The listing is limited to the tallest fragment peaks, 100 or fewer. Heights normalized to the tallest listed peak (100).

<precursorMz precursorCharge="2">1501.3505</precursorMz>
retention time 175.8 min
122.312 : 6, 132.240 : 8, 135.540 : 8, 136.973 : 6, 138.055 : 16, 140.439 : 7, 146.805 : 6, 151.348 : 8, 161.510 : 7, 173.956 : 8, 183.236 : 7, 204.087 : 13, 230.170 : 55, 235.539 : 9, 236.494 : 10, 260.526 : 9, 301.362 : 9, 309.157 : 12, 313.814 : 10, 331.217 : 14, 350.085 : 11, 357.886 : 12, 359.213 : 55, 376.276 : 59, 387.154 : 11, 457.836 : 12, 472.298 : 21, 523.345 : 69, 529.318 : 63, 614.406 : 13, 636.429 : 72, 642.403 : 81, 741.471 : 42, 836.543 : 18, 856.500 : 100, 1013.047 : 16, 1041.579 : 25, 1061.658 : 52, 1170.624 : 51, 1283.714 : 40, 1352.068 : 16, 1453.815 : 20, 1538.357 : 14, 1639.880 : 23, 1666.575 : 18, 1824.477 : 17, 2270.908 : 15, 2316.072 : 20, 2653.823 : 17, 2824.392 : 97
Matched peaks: {"376.276": "y1", "523.345": "y2", "636.429": "y3", "836.543": "y5", "1061.658": "y7", "359.213": "b1", "472.298": "b2", "529.318": "b3", "642.403": "b4", "741.471": "b5", "856.500": "b6", "1041.579": "b8", "1170.624": "b9", "1283.714": "b10", "1453.815": "b12", "1639.880": "b14", "331.217": "a1", "614.406": "a4", "230.170": "cleaved tag"}
Proposed peptides: {"[TMT6plex]-ELGLVDGQELAVADVTTPQTVLFK[TMT6plex]": "99%"}
Modified residues: a TMT 6/10/11-plex tag on the N-terminus and a TMT 6/10/11-plex tag on K24
Chemical formula: C130[13C]8H227N29[15N]2O42
Error: +2.5 ppm
Explained intensity: 67%
Bond coverage: 16 of 23
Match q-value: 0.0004
Protein: NEDD8-activating enzyme E1 catalytic subunit (UBA3, Q8TBC4)
Residues: 435-458
Organism: Homo sapiens
Order not fixed by the main ion series: G7-Q8, A11-V12, A13-D14, V15-T17, P18-Q19, T20-V21

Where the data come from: Sample source (organism): Homo sapiens. Experimental condition: material: lung tissue; clinical group: never-smoker lung adenocarcinoma without EGFR or ALK alteration; extract: tryptic peptides, high-pH reversed-phase fraction, global proteome; fraction: 16. The proteins underwent trypsin digestion. Spectra were recorded on Q Exactive using HCD fragmentation.